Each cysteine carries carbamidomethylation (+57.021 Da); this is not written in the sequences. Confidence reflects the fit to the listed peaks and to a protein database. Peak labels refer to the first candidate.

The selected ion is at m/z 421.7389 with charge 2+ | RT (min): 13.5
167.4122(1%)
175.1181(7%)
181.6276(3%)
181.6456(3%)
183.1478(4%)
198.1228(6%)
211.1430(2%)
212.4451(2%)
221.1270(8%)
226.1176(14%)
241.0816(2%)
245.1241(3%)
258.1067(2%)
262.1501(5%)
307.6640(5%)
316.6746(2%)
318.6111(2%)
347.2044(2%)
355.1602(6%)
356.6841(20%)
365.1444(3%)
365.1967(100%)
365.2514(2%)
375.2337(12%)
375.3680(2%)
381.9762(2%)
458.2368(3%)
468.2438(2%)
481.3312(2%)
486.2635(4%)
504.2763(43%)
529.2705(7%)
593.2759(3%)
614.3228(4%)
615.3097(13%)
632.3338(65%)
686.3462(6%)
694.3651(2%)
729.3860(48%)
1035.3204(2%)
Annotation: 175.1181 = y1 | 183.1478 = a2 | 198.1228 = internal-PQ-CO | 211.1430 = b2 | 226.1176 = internal-PQ | 245.1241 = y2-NH3 | 258.1067 = internal-QE | 262.1501 = y2 | 307.6640 = y5-H2O++ | 355.1602 = internal-PQE | 356.6841 = y6-NH3++ | 365.1967 = y6++ | 375.2337 = y3 | 468.2438 = b4 | 486.2635 = y4-H2O | 504.2763 = y4 | 614.3228 = y5-H2O | 615.3097 = y5-NH3 | 632.3338 = y5 | 729.3860 = y6
Rank 1: IPQEISR [very high, 99%]
Chemical formula: C36H63N11O12
Theoretical neutral mass: 841.4658 Da
Bonds covered: 6 of 6
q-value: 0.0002
Protein match: V-type proton ATPase subunit a, vacuolar isoform (VPH1, P32563)
Residues: 21-27
Organism: Saccharomyces cerevisiae
Cleavage: one end was not made by the enzyme
Order not shown by the fragments: none

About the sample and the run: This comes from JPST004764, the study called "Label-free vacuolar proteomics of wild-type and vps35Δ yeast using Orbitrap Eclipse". Species sampled: Saccharomyces cerevisiae. Sample details: strain: BY4741; material: isolated vacuoles; genotype: wild type; time: stationary phase. Digestion: trypsin. Instrument = Orbitrap Eclipse; fragmentation = HCD.